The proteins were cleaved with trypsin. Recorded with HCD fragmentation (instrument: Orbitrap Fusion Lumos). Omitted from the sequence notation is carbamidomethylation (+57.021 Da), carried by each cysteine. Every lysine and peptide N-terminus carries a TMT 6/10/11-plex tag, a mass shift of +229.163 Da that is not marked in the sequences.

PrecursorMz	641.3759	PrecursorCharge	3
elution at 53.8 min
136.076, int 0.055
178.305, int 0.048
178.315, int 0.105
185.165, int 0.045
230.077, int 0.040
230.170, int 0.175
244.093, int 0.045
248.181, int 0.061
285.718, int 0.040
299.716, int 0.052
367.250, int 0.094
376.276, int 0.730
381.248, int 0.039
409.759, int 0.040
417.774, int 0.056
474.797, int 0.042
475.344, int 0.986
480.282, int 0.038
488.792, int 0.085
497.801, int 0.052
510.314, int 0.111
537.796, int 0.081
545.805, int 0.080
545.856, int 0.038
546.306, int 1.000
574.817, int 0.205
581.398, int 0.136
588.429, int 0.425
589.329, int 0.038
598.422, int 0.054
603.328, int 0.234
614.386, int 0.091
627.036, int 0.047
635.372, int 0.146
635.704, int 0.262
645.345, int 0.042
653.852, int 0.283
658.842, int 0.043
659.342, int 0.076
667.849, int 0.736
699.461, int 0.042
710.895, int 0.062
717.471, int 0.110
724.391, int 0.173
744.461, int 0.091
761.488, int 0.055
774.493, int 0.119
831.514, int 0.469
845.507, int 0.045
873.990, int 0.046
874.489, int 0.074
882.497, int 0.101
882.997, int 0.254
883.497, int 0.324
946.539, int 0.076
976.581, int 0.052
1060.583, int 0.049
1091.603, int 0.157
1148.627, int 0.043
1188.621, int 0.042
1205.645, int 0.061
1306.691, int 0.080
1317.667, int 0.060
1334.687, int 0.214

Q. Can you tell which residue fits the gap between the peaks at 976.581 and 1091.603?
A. Between the peaks lies a gap of 115.022, matching aspartate (D), for which the residue mass is 115.027.

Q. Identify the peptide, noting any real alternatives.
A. RLVYTNDGGEIVK 99%

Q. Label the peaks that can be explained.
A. 546.306 is b7(2+), 475.344 is y2, 667.849 is b10(2+), 376.276 is y1, 831.514 is y6, 588.429 is y3, 653.852 is y10-18(2+), 635.704 is parent-17(3+), 603.328 is b9(2+), 1334.687 is b10, 574.817 is b8(2+), 230.170 is tag ion, 724.391 is b11(2+), 1091.603 is b7, 635.372 is parent-18(3+), 581.398 is b3-17, 774.493 is y5, 717.471 is y4, 744.461 is b4-17, 488.792 is b6(2+), 537.796 is b7-17(2+), 1306.691 is y10-18, 659.342 is b10-17(2+), 946.539 is y7, 1205.645 is b9, 1317.667 is b10-17, 136.076 is Y immonium, 761.488 is b4, 598.422 is b3, 976.581 is b6, 299.716 is b3(2+), 1060.583 is y8, 244.093 is GGE internal, 845.507 is b5-17, 1148.627 is b8, 658.842 is b10-18(2+), 1188.621 is b9-17, 699.461 is y4-18, 230.077 is ND internal, 381.248 is b4(2+), 480.282 is b6-17(2+)

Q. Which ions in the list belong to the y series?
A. y1, y2, y3, y4, y5, y6, y7 and y8.

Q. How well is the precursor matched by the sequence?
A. Using the theoretical m/z of 641.3752, one obtains an error of +1.0 ppm.

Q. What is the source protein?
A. Ferredoxin--NADP reductase, leaf isozyme 1, chloroplastic (LFNR1, Q9FKW6), residues 163 to 175 (other genes whose proteins hold it: 4).

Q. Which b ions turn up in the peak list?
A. b3, b4, b6, b7, b8, b9, b10 and b11.